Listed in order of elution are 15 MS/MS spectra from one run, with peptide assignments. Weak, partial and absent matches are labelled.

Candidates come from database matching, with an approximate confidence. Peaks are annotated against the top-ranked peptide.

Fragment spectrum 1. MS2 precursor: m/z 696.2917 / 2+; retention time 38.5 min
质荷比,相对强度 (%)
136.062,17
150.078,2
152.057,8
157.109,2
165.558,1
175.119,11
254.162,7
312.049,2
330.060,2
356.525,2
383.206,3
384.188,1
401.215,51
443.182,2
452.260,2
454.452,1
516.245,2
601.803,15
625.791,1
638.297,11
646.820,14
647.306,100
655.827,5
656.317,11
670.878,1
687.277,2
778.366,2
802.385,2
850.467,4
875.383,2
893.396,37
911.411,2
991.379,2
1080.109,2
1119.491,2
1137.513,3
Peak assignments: y1-H2O = 157.109; y1 = 175.119; b2 = 254.162; y3-H2O = 383.206; y3-NH3 = 384.188; y3 = 401.215; b4 = 452.260; y4 = 516.245; precursor-H3PO4++ = 647.306; b7-H3PO4 = 778.366; b8-H3PO4 = 893.396; b8 = 991.379; b10-H3PO4 = 1119.491; y10-H3PO4 = 1137.513
Leading candidate: RPPTPC[Carbamidomethyl]S[Phospho]DPER [strong]
Chemical formula: C53H87N18O22PS | Monoisotopic mass: 1390.5701 Da | Mass error: -0.9 ppm | Matched intensity: 68% | Organism: Homo sapiens | Precursor neutral mass: 1390.569 Da | Residues the ladder does not order: R1-P2, P3-T4, P5-S7, P9-E10

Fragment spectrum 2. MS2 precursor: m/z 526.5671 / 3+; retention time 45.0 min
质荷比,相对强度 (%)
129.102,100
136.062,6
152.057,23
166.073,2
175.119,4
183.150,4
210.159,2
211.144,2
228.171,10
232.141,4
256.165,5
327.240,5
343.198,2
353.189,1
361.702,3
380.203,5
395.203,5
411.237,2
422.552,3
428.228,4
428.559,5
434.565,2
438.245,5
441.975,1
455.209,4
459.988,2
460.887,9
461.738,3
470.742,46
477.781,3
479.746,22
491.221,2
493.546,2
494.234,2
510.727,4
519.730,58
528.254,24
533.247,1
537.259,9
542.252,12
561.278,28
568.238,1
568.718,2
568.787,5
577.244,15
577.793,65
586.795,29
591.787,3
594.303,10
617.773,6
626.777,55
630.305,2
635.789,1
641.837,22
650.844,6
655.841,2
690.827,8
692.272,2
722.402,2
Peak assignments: y1 = 175.119; b2-H2O = 210.159; b2-NH3 = 211.144; b2 = 228.171; y2 = 232.141; b3 = 327.240; internal-KVD = 343.198; y3 = 395.203; b8-H3PO4++ = 411.237; y8-H3PO4++ = 491.221; y12+++ = 493.546; y9-H3PO4++ = 519.730; y5-H3PO4 = 561.278; y9++ = 568.718; y10-H3PO4++ = 577.244; y11-H3PO4++ = 626.777; y12-H3PO4++ = 690.827
Leading candidate: VKVDGPRS[Phospho]PS[Phospho]YGR [very strong]
Chemical formula: C61H102N20O25P2 | Monoisotopic mass: 1576.6800 Da | Mass error: -0.3 ppm | Matched intensity: 30% | Organism: Homo sapiens | Precursor neutral mass: 1576.679 Da | Residues the ladder does not order: G5-S10

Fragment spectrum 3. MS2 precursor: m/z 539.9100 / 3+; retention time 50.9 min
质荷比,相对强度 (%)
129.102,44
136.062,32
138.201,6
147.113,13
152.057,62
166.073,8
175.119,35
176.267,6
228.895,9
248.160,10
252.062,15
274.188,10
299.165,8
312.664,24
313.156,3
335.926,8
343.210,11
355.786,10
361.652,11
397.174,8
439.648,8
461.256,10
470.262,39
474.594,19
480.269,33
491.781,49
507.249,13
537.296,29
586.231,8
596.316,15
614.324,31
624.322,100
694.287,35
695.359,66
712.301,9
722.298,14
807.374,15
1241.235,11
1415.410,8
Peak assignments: y1 = 175.119; y2 = 274.188; y6-H3PO4++ = 312.664; y3-H3PO4 = 343.210; y6++ = 361.652; y7++ = 397.174; y4-H3PO4 = 480.269; precursor-H3PO4+++ = 507.249; y5-H3PO4 = 537.296; b6-H3PO4 = 614.324; y6-H3PO4 = 624.322; b6-H2O = 694.287; y7-H3PO4 = 695.359; b6 = 712.301; y6 = 722.298; b7-H2O = 807.374
Leading candidate: RLSS[Phospho]TSLASGHS[Phospho]VR [weak] or RLS[Phospho]STSLASGHS[Phospho]VR [weak] or RLSST[Phospho]SLASGHS[Phospho]VR [very weak] or RLSSTS[Phospho]LASGHS[Phospho]VR [very weak]
The site of the modification is ambiguous.
Organism: Homo sapiens | Precursor neutral mass: 1616.708 Da

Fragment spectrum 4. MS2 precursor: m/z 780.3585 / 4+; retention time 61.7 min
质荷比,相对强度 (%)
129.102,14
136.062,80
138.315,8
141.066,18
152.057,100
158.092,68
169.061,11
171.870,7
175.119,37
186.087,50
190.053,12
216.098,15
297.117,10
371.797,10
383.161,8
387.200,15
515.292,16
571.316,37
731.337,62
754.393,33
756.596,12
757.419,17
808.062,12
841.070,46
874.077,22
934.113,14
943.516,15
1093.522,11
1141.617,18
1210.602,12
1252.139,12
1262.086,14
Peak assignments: a2 = 158.092; b2-NH3 = 169.061; y1 = 175.119; b2 = 186.087; internal-AGS = 216.098; y3 = 387.200; y4 = 515.292; y10++ = 571.316; y14-H3PO4++ = 754.393; y6 = 757.419; y8 = 943.516; y10 = 1141.617
Leading candidate: NAGSAVTMSDEHANKPAES[Phospho]PTSVLEKPDR [strong]
Chemical formula: C125H205N38O51PS | Monoisotopic mass: 3117.4074 Da | Mass error: -0.8 ppm | Matched intensity: 41% | Organism: Homo sapiens | Precursor neutral mass: 3117.405 Da | Residues the ladder does not order: N1-A2, G3-S19, P20-T21, S22-V23, L24-E25, P27-D28

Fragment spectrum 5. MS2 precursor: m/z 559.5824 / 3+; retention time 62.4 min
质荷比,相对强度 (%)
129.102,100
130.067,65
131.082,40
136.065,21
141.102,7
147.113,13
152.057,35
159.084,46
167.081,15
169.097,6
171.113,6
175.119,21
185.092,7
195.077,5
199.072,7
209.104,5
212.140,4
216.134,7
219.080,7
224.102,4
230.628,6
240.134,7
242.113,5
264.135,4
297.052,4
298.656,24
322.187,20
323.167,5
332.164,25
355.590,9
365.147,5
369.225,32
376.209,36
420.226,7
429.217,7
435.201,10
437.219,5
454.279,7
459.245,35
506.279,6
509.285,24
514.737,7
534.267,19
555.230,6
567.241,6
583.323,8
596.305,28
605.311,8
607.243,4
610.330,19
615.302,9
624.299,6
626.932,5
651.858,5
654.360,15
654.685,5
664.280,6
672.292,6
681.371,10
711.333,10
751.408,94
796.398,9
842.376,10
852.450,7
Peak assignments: y1-H2O = 129.102; a2 = 131.082; y1 = 147.113; y7++ = 376.209; internal-PAEH = 435.201; internal-AEHV = 437.219; y4 = 454.279; internal-PAEHV = 534.267; y5 = 583.323; y6 = 654.360; y7 = 751.408; y8 = 852.450
Leading candidate: SAES[Phospho]PSWTPAEHVAK [weak] or S[Phospho]AESPSWTPAEHVAK [very weak] or SAESPS[Phospho]WTPAEHVAK [very weak]
The site of the modification is ambiguous.
Organism: Homo sapiens | Precursor neutral mass: 1675.725 Da

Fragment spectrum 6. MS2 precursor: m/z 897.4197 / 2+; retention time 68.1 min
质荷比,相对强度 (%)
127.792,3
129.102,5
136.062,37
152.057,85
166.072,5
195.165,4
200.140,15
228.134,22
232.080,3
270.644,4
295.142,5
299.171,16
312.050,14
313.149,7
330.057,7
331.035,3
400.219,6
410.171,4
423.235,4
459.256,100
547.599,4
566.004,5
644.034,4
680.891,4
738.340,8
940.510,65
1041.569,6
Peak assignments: y1-H2O = 129.102; a2 = 200.140; b2 = 228.134; b3 = 299.171; internal-PGTG = 313.149; b4 = 400.219; y5 = 459.256; y10 = 940.510
Leading candidate: NLATS[Phospho]ADTPPSTVPGTGK [weak] or NLATSADT[Phospho]PPSTVPGTGK [very weak]
The site of the modification is ambiguous.
Organism: Homo sapiens | Precursor neutral mass: 1792.825 Da

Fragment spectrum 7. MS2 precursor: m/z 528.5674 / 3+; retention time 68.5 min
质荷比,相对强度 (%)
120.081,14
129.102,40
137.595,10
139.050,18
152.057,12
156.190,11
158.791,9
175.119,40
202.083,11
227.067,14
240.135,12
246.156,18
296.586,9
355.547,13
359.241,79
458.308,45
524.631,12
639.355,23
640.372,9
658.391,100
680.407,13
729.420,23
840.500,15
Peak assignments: y1 = 175.119; y2 = 246.156; y3 = 359.241; y4 = 458.308; y6-H2O = 640.372; y6 = 658.391; y7 = 729.420
Leading candidate: TQS[Phospho]PGGC[Carbamidomethyl]SAEAVLAR [weak] or T[Phospho]QSPGGC[Carbamidomethyl]SAEAVLAR [very weak]
The site of the modification is ambiguous.
Organism: Homo sapiens | Precursor neutral mass: 1582.680 Da

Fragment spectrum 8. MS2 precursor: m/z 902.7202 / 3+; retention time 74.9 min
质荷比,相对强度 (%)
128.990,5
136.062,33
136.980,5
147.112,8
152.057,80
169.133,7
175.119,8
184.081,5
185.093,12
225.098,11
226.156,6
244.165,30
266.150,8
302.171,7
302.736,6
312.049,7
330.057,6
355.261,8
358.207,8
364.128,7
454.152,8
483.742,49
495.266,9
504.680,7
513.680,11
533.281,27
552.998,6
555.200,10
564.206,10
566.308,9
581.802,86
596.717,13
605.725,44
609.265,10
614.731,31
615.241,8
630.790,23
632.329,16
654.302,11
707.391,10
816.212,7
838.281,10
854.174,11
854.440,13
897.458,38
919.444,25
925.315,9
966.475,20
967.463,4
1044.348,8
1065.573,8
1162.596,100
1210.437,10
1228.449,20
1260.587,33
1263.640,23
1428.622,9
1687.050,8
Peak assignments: y1 = 147.112; internal-PS = 185.093; b2 = 225.098; y2-H2O = 226.156; y2 = 244.165; internal-TTV = 302.171; y3 = 358.207; internal-PVS[Phospho] = 364.128; y9-H3PO4++ = 483.742; y4 = 495.266; b9-H2O++ = 513.680; y10-H3PO4++ = 533.281; b10-H2O++ = 564.206; y5 = 566.308; y11-H3PO4++ = 581.802; b11-H2O++ = 614.731; y11++ = 630.790; y12-H3PO4++ = 632.329; internal-PSFAHN = 654.302; b7-H2O = 838.281; y8 = 897.458; b8-H2O = 925.315; y9-H3PO4 = 966.475; y11-H3PO4 = 1162.596; b11-H2O = 1228.449; y11 = 1260.587; y12-H3PO4 = 1263.640
Leading candidate: HSS[Phospho]ETFSSTTTVTPVS[Phospho]PSFAHNPK [weak] or HSSET[Phospho]FSSTTTVTPVS[Phospho]PSFAHNPK [very weak] or HSSETFS[Phospho]STTTVTPVS[Phospho]PSFAHNPK [very weak] or HS[Phospho]SETFSSTTTVTPVS[Phospho]PSFAHNPK [very weak]
The site of the modification is ambiguous.
Organism: Homo sapiens | Precursor neutral mass: 2705.139 Da

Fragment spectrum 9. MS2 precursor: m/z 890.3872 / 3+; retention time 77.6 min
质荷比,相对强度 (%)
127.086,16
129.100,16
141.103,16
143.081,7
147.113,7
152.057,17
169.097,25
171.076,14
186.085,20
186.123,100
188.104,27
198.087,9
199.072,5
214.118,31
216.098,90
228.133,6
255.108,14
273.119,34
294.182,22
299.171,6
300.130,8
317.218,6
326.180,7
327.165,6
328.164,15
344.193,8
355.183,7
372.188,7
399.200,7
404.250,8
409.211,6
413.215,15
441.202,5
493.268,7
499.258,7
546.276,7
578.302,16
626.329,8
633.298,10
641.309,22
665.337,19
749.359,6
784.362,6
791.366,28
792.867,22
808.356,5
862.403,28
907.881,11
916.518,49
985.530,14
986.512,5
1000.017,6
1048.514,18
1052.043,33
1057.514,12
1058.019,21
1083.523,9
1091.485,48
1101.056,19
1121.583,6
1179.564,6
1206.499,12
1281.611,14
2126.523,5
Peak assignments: y1 = 147.113; a2 = 186.123; b2 = 214.118; y2 = 294.182; internal-ANL = 299.171; internal-NAN = 300.130; b3 = 328.164; b4 = 399.200; y3 = 409.211; internal-NANL = 413.215; y4 = 546.276; b6 = 626.329; y5 = 633.298; y7 = 791.366; y8 = 862.403; y11 = 1091.485; y12 = 1206.499
Leading candidate: NVNANLLAEAGTS[Phospho]QDGGDAGTSHDFK [weak] or NVNANLLAEAGT[Phospho]SQDGGDAGTSHDFK [weak]
The site of the modification is ambiguous.
Organism: Homo sapiens | Precursor neutral mass: 2668.140 Da

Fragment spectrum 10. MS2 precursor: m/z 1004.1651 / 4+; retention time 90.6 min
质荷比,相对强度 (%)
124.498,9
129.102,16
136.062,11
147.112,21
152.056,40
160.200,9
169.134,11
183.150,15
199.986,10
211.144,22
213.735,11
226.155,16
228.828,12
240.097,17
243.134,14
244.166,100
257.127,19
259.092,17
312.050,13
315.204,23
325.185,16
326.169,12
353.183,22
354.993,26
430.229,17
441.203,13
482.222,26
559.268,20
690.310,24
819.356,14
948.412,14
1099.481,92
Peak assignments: y1-H2O = 129.102; y1 = 147.112; internal-PL-CO = 183.150; internal-PL = 211.144; y2-H2O = 226.155; b2-NH3 = 240.097; internal-LE = 243.134; y2 = 244.166; b2 = 257.127; internal-EE = 259.092; y3 = 315.204; internal-NPL = 325.185; internal-PLD = 326.169; b3-NH3 = 353.183; y4 = 430.229; b4-NH3 = 482.222; y5 = 559.268; y6 = 690.310; y7 = 819.356; y8 = 948.412; b18-H3PO4++ = 1099.481
Leading candidate: QQLEEEEENFS[Phospho]RPQIDENPLDDNSEEEMEDAPK [moderate] or QQLEEEEENFSRPQIDENPLDDNS[Phospho]EEEMEDAPK [very weak]
The site of the modification is ambiguous.
Organism: Homo sapiens | Precursor neutral mass: 4012.631 Da

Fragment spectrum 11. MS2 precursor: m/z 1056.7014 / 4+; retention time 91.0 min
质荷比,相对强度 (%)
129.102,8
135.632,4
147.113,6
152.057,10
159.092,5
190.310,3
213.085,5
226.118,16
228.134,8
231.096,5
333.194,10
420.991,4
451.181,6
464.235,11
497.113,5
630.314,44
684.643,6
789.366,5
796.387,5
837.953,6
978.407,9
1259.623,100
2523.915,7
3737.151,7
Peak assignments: y1-H2O = 129.102; y1 = 147.113; imm. W = 159.092; internal-TE-H2O = 213.085; internal-QP = 226.118; internal-LN = 228.134; internal-TE = 231.096; y2 = 333.194; b4 = 451.181; y3 = 464.235; y10++ = 630.314; b9 = 978.407; y10 = 1259.623
Leading candidate: YGTELNQGDMKPPS[Phospho]YDSDEGNETEVQPQQNSQLMWK [very weak] or YGTELNQGDMKPPSYDS[Phospho]DEGNETEVQPQQNSQLMWK [very weak] or YGTELNQGDMKPPSYDSDEGNET[Phospho]EVQPQQNSQLMWK [very weak] or YGTELNQGDMKPPSY[Phospho]DSDEGNETEVQPQQNSQLMWK [very weak]
The site of the modification is ambiguous.
Precursor neutral mass: 4222.776 Da

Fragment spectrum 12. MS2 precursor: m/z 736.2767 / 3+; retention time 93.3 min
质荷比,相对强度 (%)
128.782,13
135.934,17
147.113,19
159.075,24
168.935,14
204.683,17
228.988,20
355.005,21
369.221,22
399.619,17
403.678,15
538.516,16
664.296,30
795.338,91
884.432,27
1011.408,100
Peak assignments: y1 = 147.113; b2 = 159.075; y5 = 664.296; y6 = 795.338; y8 = 1011.408
Leading candidate: SATLS[Phospho]STES[Phospho]TASEMQEEMK [very weak] or SATLS[Phospho]S[Phospho]TESTASEMQEEMK [very weak] or SATLSS[Phospho]TES[Phospho]TASEMQEEMK [very weak] or SAT[Phospho]LSSTES[Phospho]TASEMQEEMK [very weak]
The site of the modification is ambiguous.
Precursor neutral mass: 2205.808 Da

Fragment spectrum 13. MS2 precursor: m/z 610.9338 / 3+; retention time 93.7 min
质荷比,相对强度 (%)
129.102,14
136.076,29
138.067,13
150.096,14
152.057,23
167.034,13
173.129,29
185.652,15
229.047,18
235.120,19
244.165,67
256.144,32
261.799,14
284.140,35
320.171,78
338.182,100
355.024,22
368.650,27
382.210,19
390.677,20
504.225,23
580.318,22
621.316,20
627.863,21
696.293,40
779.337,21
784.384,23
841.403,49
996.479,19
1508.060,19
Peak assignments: y1-H2O = 129.102; imm. Y = 136.076; a2 = 173.129; internal-HP = 235.120; y2 = 244.165; internal-PW-CO = 256.144; internal-PW = 284.140; b3-H2O = 320.171; b3 = 338.182; internal-PWYG = 504.225; b5 = 621.316; y6 = 696.293; y7-H3PO4 = 779.337; b6 = 784.384; b7 = 841.403
Leading candidate: SLHPWYGIT[Phospho]PTSS[Phospho]PK [moderate] or SLHPWYGIT[Phospho]PTS[Phospho]SPK [very weak] or SLHPWYGIT[Phospho]PT[Phospho]SSPK [very weak]
The site of the modification is ambiguous.
Organism: Homo sapiens | Precursor neutral mass: 1829.780 Da

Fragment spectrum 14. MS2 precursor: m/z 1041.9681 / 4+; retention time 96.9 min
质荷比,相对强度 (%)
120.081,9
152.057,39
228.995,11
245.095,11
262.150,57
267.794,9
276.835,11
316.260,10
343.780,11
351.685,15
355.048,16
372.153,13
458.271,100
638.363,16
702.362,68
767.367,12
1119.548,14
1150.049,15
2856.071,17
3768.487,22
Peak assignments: imm. F = 120.081; internal-PM[Oxidation] = 245.095; y2 = 262.150; y6++ = 351.685; b3 = 372.153; y4 = 458.271; y6-CH4SO = 638.363; y6 = 702.362; b7 = 767.367
Leading candidate: QNEPGLQTEDVQKPPLQMDNSVFLDDDS[Phospho]NQPM[Oxidation]PVSR [very weak] or QNEPGLQTEDVQKPPLQMDNS[Phospho]VFLDDDSNQPM[Oxidation]PVSR [very weak] or QNEPGLQT[Phospho]EDVQKPPLQMDNSVFLDDDSNQPM[Oxidation]PVSR [very weak]
The site of the modification is ambiguous.
Precursor neutral mass: 4163.843 Da

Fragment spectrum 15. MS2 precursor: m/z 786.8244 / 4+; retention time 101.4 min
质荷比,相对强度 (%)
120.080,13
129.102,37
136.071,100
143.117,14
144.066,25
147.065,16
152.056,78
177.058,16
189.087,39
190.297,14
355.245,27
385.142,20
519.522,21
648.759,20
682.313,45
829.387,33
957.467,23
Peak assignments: none
Leading candidate: unidentified
Precursor neutral mass: 3143.268 Da

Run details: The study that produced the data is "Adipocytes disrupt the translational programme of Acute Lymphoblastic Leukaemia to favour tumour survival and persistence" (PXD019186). The origin of the sample is Homo sapiens. Experimental condition: strain: Nalm-6; material: leukaemia cells isolated from co-culture; health: acute lymphoblastic leukaemia; medium: RPMI 1640 with 10% FBS; extract: phosphopeptides (TiO2 enrichment). For digestion, trypsin was used. These spectra were measured on Q Exactive.